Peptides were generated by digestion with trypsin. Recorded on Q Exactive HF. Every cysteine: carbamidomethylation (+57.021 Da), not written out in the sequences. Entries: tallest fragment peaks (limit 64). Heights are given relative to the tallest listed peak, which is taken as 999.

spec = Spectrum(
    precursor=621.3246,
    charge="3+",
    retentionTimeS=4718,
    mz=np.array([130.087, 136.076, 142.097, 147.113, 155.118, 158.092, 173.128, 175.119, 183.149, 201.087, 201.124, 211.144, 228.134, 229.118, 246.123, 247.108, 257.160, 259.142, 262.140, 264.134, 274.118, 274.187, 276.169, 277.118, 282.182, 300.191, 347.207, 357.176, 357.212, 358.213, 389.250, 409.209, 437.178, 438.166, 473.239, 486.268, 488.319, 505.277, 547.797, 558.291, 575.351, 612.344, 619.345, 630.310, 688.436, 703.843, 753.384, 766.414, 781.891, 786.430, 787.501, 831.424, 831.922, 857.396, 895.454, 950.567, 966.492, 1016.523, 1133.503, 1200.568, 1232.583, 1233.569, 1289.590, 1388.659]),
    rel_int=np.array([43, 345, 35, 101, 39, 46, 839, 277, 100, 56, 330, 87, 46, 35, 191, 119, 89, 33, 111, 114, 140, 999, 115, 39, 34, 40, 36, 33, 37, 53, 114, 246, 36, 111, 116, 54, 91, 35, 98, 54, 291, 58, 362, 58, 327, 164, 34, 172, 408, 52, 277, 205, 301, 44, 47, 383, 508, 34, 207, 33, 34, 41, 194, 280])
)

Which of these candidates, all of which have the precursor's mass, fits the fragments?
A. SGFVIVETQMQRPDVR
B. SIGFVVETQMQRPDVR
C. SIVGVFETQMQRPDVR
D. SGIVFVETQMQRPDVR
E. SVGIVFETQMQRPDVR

It is C, SIVGVFETQMQRPDVR. Matching b and y ions: 4 for A, 6 for B, 11 for C, 6 for D and 7 for E.

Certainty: almost certain, 99%
Labelled peaks:
158.092 y1-NH3
173.128 a2
175.119 y1
201.124 b2
257.160 y2-NH3
274.187 y2
282.182 b3-H2O
300.191 b3
357.212 b4
486.268 y4
630.310 y10++
703.843 y11++
753.384 y12++
781.891 y13++
831.424 y14++
831.922 y14++ M+1